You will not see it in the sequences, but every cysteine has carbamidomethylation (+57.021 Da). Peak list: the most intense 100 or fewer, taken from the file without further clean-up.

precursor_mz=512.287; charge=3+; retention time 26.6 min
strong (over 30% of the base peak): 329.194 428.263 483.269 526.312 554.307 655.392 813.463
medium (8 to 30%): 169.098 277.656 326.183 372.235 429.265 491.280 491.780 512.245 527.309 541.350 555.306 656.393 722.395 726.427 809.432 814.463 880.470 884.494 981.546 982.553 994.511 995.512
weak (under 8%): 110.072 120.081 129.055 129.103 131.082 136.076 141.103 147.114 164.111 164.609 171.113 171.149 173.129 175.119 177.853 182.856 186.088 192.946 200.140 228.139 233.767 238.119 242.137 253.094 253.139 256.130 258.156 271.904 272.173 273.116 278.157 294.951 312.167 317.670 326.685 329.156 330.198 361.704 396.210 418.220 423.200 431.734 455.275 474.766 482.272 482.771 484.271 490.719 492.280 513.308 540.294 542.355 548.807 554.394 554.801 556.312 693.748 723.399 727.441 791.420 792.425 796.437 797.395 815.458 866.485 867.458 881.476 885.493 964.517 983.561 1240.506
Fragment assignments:
ion	m/z
y1 +R	175.12
y2 +P	272.17
y3 +G	329.19
y4 +V	428.26
y5 +L	541.35
y6 +N	655.39
y7 +A	726.43
y8 +S	813.46
y9 +A	884.49
y10 +P	981.55
y10^2+	491.28
b2 +RT	258.16
b4 +PQ	483.27
b4^2+	242.14
b5 +A	554.31
b5^2+	277.66
b6^2+ +P	326.18
b7 +A	722.40
b7^2+	361.70
b8 +S	809.43
b9 +A	880.47
b10 +N	994.51
y3-NH3	312.17
y8-NH3	796.44
y9-H2O	866.49
y10-NH3	964.52
y10-H2O^2+	482.27
y10-NH3^2+	482.77
b6-NH3^2+	317.67
b8-H2O	791.42
b8-H2O^2+	396.21
b9-H2O^2+	431.73
a4	455.28
a5	526.31
internal AP-CO	141.10
internal AP	169.10
internal AN	186.09
internal PAS-H2O	238.12
internal PAS	256.13
b5^2+ 13C	278.16
b6^2+ 13C	326.69
y3 13C	330.20
y4 13C	429.27
b4 13C	484.27
y10^2+ 13C	491.78
y10^2+ 13C2	492.28
y5 13C	542.36
b5 13C	555.31
b5 13C2	556.31
y6 13C	656.39
b7 13C	723.40
y8 13C	814.46
b9 13C	881.48
y9 13C	885.49
y10 13C	982.55
y10 13C2	983.56
b10 13C	995.51
Rank 1: RTPQAPASANLVGPR, firm, 99%
Backbone bonds with an ion: 12 of 14; Source protein: Serine/arginine repetitive matrix protein 2 (SRRM2, Q9UQ35); Protein positions: 2328-2342; Species: Homo sapiens; Measured neutral mass: 1533.839 Da; Order not shown by the fragments: R1-T2, P3-Q4

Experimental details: The sample comes from Homo sapiens. Method used for fragmentation: HCD.